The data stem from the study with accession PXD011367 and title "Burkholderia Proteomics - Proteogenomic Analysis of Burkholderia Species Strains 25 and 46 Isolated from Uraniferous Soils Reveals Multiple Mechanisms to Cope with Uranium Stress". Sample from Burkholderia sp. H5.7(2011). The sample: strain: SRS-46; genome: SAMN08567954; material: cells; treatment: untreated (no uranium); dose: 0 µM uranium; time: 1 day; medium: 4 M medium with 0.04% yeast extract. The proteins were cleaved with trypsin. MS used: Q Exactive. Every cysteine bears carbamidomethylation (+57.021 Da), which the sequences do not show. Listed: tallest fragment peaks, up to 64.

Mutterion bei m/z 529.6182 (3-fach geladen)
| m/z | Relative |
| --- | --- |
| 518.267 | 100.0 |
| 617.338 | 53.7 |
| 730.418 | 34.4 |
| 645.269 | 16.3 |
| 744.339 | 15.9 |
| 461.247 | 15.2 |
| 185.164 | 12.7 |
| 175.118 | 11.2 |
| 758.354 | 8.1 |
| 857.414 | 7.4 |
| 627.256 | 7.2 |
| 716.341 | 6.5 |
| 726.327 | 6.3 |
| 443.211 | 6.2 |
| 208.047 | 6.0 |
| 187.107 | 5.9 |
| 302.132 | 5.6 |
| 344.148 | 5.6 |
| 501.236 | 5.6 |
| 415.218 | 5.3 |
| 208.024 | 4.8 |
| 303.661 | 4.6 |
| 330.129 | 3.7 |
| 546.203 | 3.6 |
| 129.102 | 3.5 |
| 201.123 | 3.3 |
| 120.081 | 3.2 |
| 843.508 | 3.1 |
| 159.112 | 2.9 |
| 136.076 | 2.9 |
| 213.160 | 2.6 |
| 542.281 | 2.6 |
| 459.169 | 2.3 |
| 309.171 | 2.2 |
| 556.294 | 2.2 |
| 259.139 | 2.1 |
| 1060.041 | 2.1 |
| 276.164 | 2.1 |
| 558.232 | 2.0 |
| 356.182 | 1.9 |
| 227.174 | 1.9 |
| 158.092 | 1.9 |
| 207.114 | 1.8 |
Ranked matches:
- VSDIDDVILVGGQTR (99%)
Mods: none
Elemental formula: C67H115N19O25
Theoretical neutral mass: 1585.8312 Da
Precursor error: +1.0 ppm
Explained intensity: 85%
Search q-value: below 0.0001
Precursor neutral mass: 1585.833 Da
Stretches of unproven order: V1-S2, G12-Q13
Fragment ions: 175.118 y1 +R; 276.164 y2 +T; 461.247 y4 +GQ; 518.267 y5 +G; 617.338 y6 +V; 309.171 y6++; 730.418 y7 +L; 843.508 y8 +I; 187.107 b2 +VS; 302.132 b3 +D; 415.218 b4 +I; 645.269 b6 +DD; 744.339 b7 +V; 857.414 b8 +I; 158.092 y1-NH3; 259.139 y2-NH3; 501.236 y5-NH3; 627.256 b6-H2O; 726.327 b7-H2O; 159.112 a2; 716.341 a7; 185.164 int VI-CO; 213.160 int VI; 227.174 int IL; 330.129 int DDV; 443.211 int IDDV; 459.169 int DIDD